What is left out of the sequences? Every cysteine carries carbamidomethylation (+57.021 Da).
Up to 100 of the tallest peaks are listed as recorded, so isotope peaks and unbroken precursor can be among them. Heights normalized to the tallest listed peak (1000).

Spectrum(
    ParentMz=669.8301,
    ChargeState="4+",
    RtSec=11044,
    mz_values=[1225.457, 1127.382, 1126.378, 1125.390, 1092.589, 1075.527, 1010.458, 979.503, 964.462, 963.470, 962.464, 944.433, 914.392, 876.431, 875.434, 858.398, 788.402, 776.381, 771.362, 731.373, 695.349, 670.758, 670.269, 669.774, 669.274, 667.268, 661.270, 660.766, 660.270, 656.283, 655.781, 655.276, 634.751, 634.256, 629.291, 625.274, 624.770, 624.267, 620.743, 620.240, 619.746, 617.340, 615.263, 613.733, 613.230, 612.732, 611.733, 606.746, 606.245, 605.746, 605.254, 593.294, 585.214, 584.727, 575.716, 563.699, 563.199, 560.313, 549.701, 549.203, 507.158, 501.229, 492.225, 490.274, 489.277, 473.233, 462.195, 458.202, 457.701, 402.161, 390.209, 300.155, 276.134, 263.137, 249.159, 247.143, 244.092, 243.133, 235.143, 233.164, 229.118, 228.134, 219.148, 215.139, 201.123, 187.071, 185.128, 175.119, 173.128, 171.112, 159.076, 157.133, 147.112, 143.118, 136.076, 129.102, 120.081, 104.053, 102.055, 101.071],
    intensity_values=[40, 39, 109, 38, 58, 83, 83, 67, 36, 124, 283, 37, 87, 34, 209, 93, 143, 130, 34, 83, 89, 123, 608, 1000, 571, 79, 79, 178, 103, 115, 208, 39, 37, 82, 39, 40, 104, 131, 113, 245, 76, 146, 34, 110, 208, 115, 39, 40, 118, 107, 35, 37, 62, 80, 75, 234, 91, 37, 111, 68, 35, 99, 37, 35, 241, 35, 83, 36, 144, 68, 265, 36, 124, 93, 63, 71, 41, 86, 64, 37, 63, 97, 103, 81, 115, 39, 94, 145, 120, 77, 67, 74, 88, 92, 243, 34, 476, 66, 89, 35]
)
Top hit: ASDQVQNNGLIDAFGALSSGNGAVSQR
Posterior probability: 0.99
Not ruled out: none
Modifications: none
Bond coverage: 14 of 26
Protein's organism: Homo sapiens
Measured neutral mass: 2675.291 Da
Order not fixed by the main ion series: A1-S2, D3-Q4, N7-G9, L10-L17, S25-Q26
Peaks accounted for: 101.071 (Imm-Q) | 120.081 (Imm-F) | 159.076 (b(2)) | 175.119 (y(1)) | 228.134 (internal GAV) | 276.134 (internal AFG) | 300.155 (internal IDA) | 390.209 (y(3)) | 402.161 (b(4)) | 473.233 (a(5)) | 489.277 (y(4)) | 501.229 (b(5)) | 560.313 (y(5)) | 593.294 (y(13)-H2O++) | 617.340 (y(6)) | 629.291 (b(6)) | 731.373 (y(7)) | 788.402 (y(8)) | 858.398 (y(9)-NH3) | 875.434 (y(9)) | 876.431 (y(9) M+1) | 914.392 (b(9)) | 962.464 (y(10)) | 963.470 (y(10) M+1) | 1010.458 (b(10)-NH3)

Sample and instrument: The biological source of the sample is Homo sapiens. Conditions of this sample: material: colorectal tissue, microdissected cells (FFPE); clinical group: normal mucosa. The experiment used HCD for fragmentation.